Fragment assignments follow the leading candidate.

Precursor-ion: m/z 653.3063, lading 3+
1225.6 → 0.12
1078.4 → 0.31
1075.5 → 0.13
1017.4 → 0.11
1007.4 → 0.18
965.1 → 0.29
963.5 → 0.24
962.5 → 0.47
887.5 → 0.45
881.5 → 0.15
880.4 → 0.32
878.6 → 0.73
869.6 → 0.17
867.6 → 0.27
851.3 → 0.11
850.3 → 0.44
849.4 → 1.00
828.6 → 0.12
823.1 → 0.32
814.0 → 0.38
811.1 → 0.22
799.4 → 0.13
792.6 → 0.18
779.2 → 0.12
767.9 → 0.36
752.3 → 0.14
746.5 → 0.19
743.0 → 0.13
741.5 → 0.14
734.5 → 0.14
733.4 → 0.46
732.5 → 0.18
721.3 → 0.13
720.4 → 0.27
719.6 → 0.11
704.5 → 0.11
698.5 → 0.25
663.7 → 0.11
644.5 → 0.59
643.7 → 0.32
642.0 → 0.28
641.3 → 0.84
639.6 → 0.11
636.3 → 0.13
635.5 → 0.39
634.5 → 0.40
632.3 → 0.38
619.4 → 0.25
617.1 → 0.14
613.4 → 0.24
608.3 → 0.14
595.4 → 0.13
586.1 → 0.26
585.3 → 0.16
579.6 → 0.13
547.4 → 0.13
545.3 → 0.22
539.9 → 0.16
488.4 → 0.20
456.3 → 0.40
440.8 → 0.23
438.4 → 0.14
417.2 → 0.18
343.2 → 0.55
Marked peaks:
y_4	417.2
y_5 +Q	545.3
y_6 +S	632.3
y_7 +T	733.4
y_8 +F	880.4
y_8++	440.8
y_13++	741.5
y_14++ +Y	823.1
y_15++ +E	887.5
b_5	608.3
b_9	1078.4
b_9++	539.9
b_10 +F	1225.6
b_10++	613.4
b_14++	828.6
y_9-H2O++	488.4
b_12-H2O++	698.5
y_7 13C	734.5
y_8 13C	881.5
Putative peptide: ALEYMNDQIFTSQNGAR, 99%
Elemental formula: C83H128N24O29S
Mass error: -1.5 ppm
Cleavages seen: 10 of 16
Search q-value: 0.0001
Neutral mass: 1956.897 Da
Order taken from the database: A1-L2, N6-I9, G15-R17

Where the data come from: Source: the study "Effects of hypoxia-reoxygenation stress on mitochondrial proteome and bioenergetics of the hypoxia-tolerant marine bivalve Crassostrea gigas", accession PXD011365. Biological source: Magallana gigas. The sample: material: gill mitochondria; extract: phosphoprotein-enriched mitochondrial proteins. Digestion enzyme: trypsin. Fragments were measured at unit resolution, so match them within 0.5 m/z.